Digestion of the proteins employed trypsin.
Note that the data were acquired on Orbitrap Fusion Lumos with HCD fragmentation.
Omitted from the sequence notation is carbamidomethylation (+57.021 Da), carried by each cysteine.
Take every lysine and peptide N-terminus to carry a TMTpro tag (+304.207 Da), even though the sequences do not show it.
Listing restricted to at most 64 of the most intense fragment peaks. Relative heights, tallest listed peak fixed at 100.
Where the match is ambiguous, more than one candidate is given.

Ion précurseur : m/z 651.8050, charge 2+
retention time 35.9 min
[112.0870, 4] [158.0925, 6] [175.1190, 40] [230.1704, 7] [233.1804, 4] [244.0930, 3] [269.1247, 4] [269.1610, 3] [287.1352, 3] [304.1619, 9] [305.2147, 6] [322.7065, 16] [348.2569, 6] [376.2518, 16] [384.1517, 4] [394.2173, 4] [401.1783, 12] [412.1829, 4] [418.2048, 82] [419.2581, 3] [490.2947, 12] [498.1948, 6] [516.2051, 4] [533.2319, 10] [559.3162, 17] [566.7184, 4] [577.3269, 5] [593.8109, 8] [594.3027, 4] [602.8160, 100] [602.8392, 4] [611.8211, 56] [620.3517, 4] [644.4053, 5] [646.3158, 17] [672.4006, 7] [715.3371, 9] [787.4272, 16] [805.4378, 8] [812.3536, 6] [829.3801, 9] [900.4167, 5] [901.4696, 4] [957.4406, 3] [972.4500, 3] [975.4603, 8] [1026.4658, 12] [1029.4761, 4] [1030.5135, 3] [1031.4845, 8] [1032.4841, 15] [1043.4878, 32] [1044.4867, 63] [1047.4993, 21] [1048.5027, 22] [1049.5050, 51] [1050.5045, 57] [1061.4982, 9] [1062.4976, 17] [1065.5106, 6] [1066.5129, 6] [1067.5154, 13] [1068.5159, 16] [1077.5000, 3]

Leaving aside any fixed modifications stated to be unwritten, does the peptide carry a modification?
Yes. Mods: phosphorylation on S3.

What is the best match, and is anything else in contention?
ANS[Phospho]LDNER
Confidence: very high

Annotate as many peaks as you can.
112.0870 = imm(R-NH3); 158.0925 = y(1)-NH3; 175.1190 = y(1); 244.0930 = int NE; 287.1352 = y(2)-NH3; 304.1619 = y(2); 305.2147 = intact tag; 348.2569 = a(1); 376.2518 = b(1); 401.1783 = y(3)-NH3; 418.2048 = y(3); 490.2947 = b(2); 516.2051 = y(4)-NH3; 533.2319 = y(4); 559.3162 = b(3)-H3PO4; 602.8160 = precursor-H3PO4²⁺; 646.3158 = y(5); 672.4006 = b(4)-H3PO4; 715.3371 = y(6)-H3PO4; 787.4272 = b(5)-H3PO4; 829.3801 = y(7)-H3PO4; 901.4696 = b(6)-H3PO4; 1030.5135 = b(7)-H3PO4

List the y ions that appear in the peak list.
y1, y2, y3, y4 and y5.